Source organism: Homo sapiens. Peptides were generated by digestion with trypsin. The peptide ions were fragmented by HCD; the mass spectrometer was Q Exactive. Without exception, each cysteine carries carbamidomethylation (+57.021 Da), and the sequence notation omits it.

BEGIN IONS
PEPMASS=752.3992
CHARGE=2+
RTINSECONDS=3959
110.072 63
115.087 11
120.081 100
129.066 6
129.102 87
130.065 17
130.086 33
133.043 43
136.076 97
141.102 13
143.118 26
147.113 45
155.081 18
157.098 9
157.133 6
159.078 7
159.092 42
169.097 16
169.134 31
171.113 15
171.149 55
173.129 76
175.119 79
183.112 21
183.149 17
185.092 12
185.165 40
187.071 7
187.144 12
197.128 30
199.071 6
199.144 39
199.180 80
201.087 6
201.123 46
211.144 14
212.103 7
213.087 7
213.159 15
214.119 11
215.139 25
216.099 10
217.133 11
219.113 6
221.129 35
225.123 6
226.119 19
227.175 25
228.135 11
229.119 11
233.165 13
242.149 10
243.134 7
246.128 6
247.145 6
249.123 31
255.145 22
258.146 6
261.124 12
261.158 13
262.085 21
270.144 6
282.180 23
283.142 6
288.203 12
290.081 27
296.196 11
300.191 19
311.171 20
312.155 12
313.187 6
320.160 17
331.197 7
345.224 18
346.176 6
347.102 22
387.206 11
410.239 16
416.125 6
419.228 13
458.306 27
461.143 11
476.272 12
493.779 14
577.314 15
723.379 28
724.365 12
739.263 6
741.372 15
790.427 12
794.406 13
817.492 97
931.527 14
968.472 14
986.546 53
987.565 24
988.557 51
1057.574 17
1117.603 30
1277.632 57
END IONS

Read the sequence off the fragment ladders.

Neutral precursor mass: 1502.784 Da, from m/z 752.3992 at charge 2+.

The y-ion series, read from the C-terminus, with a start of 19.018 (water plus a proton):
y1 175.119: +156.101 = R
y2 288.203: +113.084 = L/I
y3 345.224: +57.021 = G
y4 458.306: +113.082 = L/I
y ion 817.492: +359.186 = a gap, not read here
y ion 988.557: +171.065 = a mass that would fit G + N
y ion 1117.603: +129.046 = E
y ion 1277.632: +160.029 = C(+57.02)
Between the last y ion and the whole peptide (MH+): 226.16 = a mass that would fit L/I + L/I

From a start of one proton (1.007), the b ions read from the N-terminal end:
b2 227.175: +226.168 = a mass that would fit L/I + L/I
b3 387.206: +160.031 = C(+57.02)

Sequence with mass gaps: [gap 226.168]CE[gap 171.065][gap 359.186]LGLR. Mass does not tell L from I, so L stands for either.

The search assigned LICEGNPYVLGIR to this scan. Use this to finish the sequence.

226.168 Da is LI, whose residues add up to 226.168.
171.065 Da is GN, whose residues add up to 171.064.
359.186 Da is PYV, whose residues add up to 359.185.
The whole peptide comes to 1502.792 Da, against 1502.784 measured.

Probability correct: 0.90
Matched peaks: 133.043 imm. C(cam); 136.076 imm. Y; 175.119 y1; 199.180 a2; 227.175 b2; 288.203 y2; 345.224 y3; 347.102 internal-CEG; 387.206 b3; 458.306 y4; 461.143 internal-CEGN; 817.492 y7; 988.557 y9; 1117.603 y10; 1277.632 y11